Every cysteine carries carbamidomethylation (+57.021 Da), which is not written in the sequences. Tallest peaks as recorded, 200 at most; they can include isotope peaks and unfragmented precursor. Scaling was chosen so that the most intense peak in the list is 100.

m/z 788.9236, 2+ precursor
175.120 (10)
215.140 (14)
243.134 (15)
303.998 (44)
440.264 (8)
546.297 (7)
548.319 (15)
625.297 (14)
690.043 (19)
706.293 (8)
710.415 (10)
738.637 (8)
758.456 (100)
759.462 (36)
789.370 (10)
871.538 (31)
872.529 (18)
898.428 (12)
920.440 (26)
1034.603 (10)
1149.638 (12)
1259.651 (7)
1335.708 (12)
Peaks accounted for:
* 175.120 = y1
* 215.140 = a2
* 243.134 = b2
* 548.319 = y4
* 758.456 = y6
* 759.462 = y6 M+1
* 871.538 = y7
* 898.428 = b8-H2O
* 1034.603 = y8
Best hit: IEGENYLPLPLYR
Est. probability: 99%
Molecular formula: C74H113N17O21; Error: +1.9 ppm; Intensity explained: 54%; Bond coverage: 6 of 12; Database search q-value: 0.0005; Species: Danio rerio; Observed mass: 1575.833 Da; Order not fixed by the main ion series: I1-E2, G3-N5, P8-L9, P10-Y12

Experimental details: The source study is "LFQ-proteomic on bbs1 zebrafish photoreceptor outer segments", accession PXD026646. The origin of the sample is Danio rerio. The sample: material: photoreceptor outer segments (retina); genotype: bbs1 knockout; time: adult, 5 months; extract: sucrose gradient enriched outer segments. Cleaved with trypsin. MS2 spectra: HCD, acquired on Q Exactive HF.